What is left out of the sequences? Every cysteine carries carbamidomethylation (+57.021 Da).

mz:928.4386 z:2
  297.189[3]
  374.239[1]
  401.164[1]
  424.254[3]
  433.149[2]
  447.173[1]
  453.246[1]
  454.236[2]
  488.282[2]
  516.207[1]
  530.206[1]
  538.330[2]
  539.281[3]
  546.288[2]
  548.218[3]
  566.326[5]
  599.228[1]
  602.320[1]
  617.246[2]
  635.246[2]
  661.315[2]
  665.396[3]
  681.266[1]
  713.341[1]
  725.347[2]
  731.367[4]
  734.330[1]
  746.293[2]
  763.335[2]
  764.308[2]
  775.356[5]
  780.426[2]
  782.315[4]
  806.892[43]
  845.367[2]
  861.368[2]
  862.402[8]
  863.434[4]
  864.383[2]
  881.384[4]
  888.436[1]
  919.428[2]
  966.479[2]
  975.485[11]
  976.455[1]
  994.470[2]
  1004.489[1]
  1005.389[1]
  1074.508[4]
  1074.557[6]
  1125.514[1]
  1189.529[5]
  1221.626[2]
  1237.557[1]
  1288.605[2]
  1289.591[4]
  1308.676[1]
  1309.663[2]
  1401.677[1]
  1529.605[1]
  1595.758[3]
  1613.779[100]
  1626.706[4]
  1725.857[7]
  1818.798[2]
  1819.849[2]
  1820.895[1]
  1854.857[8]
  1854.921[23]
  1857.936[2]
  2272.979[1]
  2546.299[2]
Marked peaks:
y3 +INK	374.239
y4 +N	488.282
y5 +N	602.320
y6 +E	731.367
y7 +M	862.402
y8 +L	975.485
y9 +V	1074.557
y10 +F	1221.626
y11 +S	1308.676
b5	548.218
b6 +S	635.246
b7 +F	782.315
b8 +V	881.384
b9 +L	994.470
b10 +M	1125.514
y7-NH3	845.367
y13-NH3 2+	775.356
b4-H2O	401.164
b5-H2O	530.206
b6-H2O	617.246
b7-H2O	764.308
b9-H2O	976.455
a9	966.479
precursor-H2O 2+	919.428
TSEE internal	447.173
Proposed peptide: TTSEESFVLMENNINK
Confidence in the match: secure, 99%
Molecular formula: C78H126N20O30S | Calculated monoisotopic mass: 1854.8669 Da | Precursor error: -2.3 ppm | Share of listed intensity explained: 21% | Cleavages seen: 9 of 15 | Order not fixed by the main ion series: T1-E5, I14-K16

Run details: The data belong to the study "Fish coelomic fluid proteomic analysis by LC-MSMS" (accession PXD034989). Proteolytic enzyme: trypsin. Data acquired on timsTOF Pro.